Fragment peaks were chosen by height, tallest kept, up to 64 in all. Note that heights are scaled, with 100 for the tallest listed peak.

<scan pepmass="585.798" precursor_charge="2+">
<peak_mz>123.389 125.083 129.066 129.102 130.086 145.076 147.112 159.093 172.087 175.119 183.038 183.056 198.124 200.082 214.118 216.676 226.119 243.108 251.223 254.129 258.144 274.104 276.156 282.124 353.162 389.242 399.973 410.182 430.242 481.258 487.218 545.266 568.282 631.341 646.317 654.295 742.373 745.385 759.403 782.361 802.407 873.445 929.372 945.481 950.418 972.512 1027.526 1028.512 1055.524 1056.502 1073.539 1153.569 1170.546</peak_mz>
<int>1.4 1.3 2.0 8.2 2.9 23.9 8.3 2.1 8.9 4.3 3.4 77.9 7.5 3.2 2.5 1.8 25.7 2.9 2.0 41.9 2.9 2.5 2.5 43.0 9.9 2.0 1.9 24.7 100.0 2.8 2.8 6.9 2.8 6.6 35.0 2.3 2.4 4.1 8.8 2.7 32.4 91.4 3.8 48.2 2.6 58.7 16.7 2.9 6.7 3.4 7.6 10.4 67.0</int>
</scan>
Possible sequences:
#1 PQWQNQIEK	0.99
Molecular formula: C52H79N15O16
Intensity explained: 18%
Bonds covered: 8 of 8
Source protein: GTP-binding nuclear protein (RAN, A0A0S2MU10)
Protein positions: 188-196
Observed mass: 1169.581 Da
Order not shown by the fragments: none
Annotated peaks: 129.102: y1-18, 130.086: y1-17, 147.112: y1, 159.093: immonium W, 198.124: a2, 226.119: b2, 258.144: y2-18, 276.156: y2, 389.242: y3, 631.341: y5, 654.295: b5, 742.373: y6-17, 759.403: y6, 782.361: b6, 945.481: y7, 1055.524: y8-18, 1056.502: y8-17, 1073.539: y8

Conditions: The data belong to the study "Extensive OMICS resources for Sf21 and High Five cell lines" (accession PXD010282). The study covers Spodoptera frugiperda and Trichoplusia ni. The sample: strain: High Five; material: cells; extract: tryptic peptides, high pH reversed-phase prefractionated; method: MaxQuant Andromeda peak list, HCD FTMS. Proteolysis: trypsin. Charge deconvolution was applied to those fragments whose charge was readable.